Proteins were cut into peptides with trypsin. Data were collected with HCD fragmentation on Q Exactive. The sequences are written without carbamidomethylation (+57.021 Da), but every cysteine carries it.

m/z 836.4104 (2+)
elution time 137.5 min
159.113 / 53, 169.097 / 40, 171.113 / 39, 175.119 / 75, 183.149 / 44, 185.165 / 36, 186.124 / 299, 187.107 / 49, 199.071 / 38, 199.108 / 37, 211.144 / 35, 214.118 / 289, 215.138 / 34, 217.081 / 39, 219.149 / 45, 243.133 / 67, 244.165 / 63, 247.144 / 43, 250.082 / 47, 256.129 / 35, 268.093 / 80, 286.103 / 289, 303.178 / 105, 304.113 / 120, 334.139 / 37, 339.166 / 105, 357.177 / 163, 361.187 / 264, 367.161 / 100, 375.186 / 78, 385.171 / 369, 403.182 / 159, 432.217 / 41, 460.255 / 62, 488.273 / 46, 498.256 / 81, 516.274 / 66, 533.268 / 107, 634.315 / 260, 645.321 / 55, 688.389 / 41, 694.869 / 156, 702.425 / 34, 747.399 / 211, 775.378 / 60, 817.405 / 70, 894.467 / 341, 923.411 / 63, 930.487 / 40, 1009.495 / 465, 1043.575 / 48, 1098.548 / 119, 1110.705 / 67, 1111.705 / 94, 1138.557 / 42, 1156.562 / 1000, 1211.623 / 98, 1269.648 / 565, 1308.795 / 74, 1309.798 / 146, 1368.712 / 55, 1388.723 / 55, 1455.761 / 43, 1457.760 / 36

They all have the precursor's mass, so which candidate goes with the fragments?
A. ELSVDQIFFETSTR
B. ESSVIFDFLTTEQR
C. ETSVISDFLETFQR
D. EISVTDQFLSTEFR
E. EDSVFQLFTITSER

(B)
Counting the matched b and y ions gives 2 for A, 14 for B, 2 for C, 3 for D and 1 for E.

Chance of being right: 90%
Peak labels:
  1156.56 y9
  1269.65 y10
  1009.50 y8
  385.17 b4-H2O
  894.47 y7
  286.10 b3-H2O
  634.32 y5
  747.40 y6
  403.18 b4
  304.11 b3
  533.27 y4
  303.18 y2
  498.26 b5-H2O
  375.19 a4
  175.12 y1
  1368.71 y11
  645.32 b6-H2O
  159.11 internal SV-CO
  187.11 internal SV
  1138.56 y9-H2O
  432.22 y3
  169.10 internal SV-H2O
  217.08 b2
  199.07 b2-H2O
  215.14 internal LT